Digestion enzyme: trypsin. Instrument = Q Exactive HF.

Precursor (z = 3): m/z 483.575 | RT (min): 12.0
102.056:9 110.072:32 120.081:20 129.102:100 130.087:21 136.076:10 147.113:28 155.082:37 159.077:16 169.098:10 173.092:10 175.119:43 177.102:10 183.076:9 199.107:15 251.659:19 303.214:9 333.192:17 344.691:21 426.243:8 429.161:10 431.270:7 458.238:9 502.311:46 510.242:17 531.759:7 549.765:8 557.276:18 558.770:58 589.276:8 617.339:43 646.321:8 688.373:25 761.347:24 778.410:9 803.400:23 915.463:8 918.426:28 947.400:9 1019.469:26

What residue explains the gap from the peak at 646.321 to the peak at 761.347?
Gap: 115.026 | Match: asparagine (N) with deamidation | Residue mass: 115.027

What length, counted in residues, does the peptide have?
The peptide has 13 residues.

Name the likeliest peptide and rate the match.
  KGFPTDN[Deamidated]ADAQKR | almost certain

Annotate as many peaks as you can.
558.770 = y10^2+, 502.311 = y4, 175.119 = y1, 617.339 = y5, 918.426 = y8, 1019.469 = y9, 688.373 = y6, 761.347 = b7, 803.400 = y7, 344.691 = y6^2+, 120.081 = imm F, 251.659 = y4^2+, 510.242 = y9^2+, 333.192 = b3, 199.107 = int(PT), 429.161 = int(PTDN[Deamidated]), 169.098 = b2-NH3, 303.214 = y2, 947.400 = b9, 646.321 = b6, 549.765 = y10-H2O^2+, 431.270 = y3

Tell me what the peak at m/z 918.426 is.
That's y8 at m/z 918.426, in other words the last 8 residues (DNADAQKR), charge 1+.

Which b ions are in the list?
b3, b6, b7 and b9.